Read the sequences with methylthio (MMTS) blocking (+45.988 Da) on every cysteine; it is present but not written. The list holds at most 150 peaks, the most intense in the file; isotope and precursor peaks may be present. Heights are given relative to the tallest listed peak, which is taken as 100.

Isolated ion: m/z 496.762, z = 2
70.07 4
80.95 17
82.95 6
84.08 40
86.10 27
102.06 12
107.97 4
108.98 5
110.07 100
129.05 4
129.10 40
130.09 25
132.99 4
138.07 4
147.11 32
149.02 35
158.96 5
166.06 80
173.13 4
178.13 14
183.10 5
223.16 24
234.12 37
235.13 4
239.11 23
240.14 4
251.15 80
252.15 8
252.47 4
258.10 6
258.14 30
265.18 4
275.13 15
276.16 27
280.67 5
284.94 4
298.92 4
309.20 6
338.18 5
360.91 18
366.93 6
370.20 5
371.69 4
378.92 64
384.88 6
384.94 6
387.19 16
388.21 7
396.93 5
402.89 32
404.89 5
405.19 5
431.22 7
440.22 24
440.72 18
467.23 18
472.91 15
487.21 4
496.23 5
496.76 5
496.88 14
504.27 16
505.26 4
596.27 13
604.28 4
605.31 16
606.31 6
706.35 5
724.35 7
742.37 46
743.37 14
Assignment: IHHTVEEK [0.99]
Molecular formula: C43H69N13O14
Matched intensity: 59%
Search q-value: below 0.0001
Source protein: Apoptotic chromatin condensation inducer in the nucleus (ACIN1, Q9UKV3)
Organism: Homo sapiens
Observed mass: 991.509 Da
Residues the ladder does not order: none
Fragment ions: 147.11 = y1, 276.16 = y2, 405.19 = y3, 504.27 = y4, 605.31 = y5, 742.37 = y6, 371.69 = y6^2, 440.22 = y7^2, 251.15 = b2, 388.21 = b3, 129.10 = y1-H2O, 130.09 = y1-NH3, 258.14 = y2-H2O, 387.19 = y3-H2O, 431.22 = y7-H2O^2, 370.20 = b3-H2O, 223.16 = a2, 496.76 = p^2, 239.11 = HT internal, 275.13 = HH internal, 338.18 = HTV internal, 467.23 = HTVE internal, 84.08 = imm K-NH3, 86.10 = imm L/I, 102.06 = imm E, 110.07 = imm H, 252.15 = b2 M+1, 440.72 = y7^2 M+1, 606.31 = y5 M+1, 743.37 = y6 M+1

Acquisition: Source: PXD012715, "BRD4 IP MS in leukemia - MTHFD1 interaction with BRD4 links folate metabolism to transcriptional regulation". Sampled organism(s): Homo sapiens. Cleaved with trypsin. Precursors were fragmented using HCD; instrument: Q Exactive.